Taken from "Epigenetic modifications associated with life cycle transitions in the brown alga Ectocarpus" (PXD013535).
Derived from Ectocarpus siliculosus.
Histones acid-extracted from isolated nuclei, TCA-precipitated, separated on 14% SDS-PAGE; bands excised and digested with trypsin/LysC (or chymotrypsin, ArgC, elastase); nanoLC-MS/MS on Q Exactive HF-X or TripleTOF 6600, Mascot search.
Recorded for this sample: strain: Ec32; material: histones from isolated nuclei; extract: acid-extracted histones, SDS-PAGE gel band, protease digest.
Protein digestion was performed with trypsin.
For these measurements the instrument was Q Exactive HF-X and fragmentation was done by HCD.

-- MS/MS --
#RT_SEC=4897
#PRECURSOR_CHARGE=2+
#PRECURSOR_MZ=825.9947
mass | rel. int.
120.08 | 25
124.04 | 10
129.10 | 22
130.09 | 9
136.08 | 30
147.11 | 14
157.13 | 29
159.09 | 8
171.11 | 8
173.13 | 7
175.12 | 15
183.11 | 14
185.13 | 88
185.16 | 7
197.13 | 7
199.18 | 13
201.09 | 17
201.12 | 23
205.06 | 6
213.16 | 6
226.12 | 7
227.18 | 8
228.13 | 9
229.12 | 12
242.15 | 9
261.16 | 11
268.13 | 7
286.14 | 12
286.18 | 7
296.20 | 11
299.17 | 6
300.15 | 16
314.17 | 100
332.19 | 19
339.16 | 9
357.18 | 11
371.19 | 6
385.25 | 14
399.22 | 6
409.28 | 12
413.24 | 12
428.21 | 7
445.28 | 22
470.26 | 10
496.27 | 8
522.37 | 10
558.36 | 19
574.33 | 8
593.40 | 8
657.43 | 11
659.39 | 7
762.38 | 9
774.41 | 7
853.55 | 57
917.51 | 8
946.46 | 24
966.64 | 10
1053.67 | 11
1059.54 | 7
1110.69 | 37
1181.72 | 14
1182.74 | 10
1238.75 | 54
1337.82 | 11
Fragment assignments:
  147.11 y1
  261.16 y2
  332.19 y3
  445.28 y4
  558.36 y5
  657.43 y6
  853.55 y8
  966.64 y9
  1053.67 y10
  1110.69 y11
  1181.72 y12
  1238.75 y13
  1337.82 y14
  185.13 b2
  314.17 b3
  413.24 b4
  470.26 b5
  129.10 y1-H2O
  130.09 y1-NH3
  157.13 a2
  286.18 a3
  385.25 a4
  173.13 internal-SL-CO
  183.11 internal-SL-H2O
  185.16 internal-VL-CO
  197.13 internal-PV
  199.18 internal-LL-CO
  201.09 internal-AE
  201.12 internal-SL
  213.16 internal-VL
  227.18 internal-LL
  228.13 internal-VGA
  229.12 internal-EV
  268.13 internal-EVG-H2O
  286.14 internal-EVG
  296.20 internal-PVV
  299.17 internal-LAN
  300.15 internal-AEV
  357.18 internal-AEVG
  409.28 internal-LPVV
  522.37 internal-PVVLL
  593.40 internal-PVVLLA
Assignment: LAEVGAGSLPVVLLANK
Conf.: 99%
Intensity explained: 77% | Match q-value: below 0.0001 | Taxon: Ectocarpus siliculosus | Precursor neutral mass: 1649.975 Da | Order not fixed by the main ion series: L1-A2, P10-V11